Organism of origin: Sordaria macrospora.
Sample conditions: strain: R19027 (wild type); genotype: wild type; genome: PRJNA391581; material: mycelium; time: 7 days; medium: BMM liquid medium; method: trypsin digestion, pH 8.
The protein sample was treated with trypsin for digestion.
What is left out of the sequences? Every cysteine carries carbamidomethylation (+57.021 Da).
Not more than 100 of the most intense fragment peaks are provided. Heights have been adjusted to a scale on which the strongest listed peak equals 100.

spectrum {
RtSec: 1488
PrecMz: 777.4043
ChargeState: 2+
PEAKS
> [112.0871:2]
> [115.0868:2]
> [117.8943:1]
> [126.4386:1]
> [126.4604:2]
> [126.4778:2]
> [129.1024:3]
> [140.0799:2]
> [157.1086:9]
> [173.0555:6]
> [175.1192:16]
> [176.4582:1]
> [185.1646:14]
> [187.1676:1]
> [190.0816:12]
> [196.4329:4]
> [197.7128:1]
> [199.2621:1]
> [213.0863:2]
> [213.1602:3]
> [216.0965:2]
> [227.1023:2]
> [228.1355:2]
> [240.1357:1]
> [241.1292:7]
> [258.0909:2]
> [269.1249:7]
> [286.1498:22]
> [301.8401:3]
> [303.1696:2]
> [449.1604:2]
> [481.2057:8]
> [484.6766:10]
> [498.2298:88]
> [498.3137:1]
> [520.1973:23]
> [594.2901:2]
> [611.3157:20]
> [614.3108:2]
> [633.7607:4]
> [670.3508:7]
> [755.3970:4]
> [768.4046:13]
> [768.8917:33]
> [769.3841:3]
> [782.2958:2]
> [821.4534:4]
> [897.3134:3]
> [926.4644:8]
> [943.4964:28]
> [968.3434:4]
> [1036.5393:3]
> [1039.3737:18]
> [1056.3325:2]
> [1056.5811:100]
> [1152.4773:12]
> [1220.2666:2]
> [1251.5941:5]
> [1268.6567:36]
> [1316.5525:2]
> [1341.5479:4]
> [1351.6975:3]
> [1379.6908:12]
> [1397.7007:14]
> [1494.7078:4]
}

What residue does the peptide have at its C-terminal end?
R, arginine.

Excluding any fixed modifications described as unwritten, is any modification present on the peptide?
No, none to report.

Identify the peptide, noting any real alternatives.
REPDIPINTSQQR
P(correct): 99%
Other possibilities: -

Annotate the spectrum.
175.12: y1
943.50: y8
1056.58: y9
1268.66: y11
1397.70: y12
286.15: b2
498.23: b4
611.32: b5
821.45: b7
1036.54: b9
1379.69: b12
157.11: y1-H2O
926.46: y8-NH3
269.12: b2-NH3
481.21: b4-NH3
594.29: b5-NH3
1351.70: a12
768.40: prec-H2O++
768.89: prec-NH3++
213.09: internal-PD
216.10: internal-NT
227.10: internal-EP
228.14: internal-IN
112.09: immonium R-NH3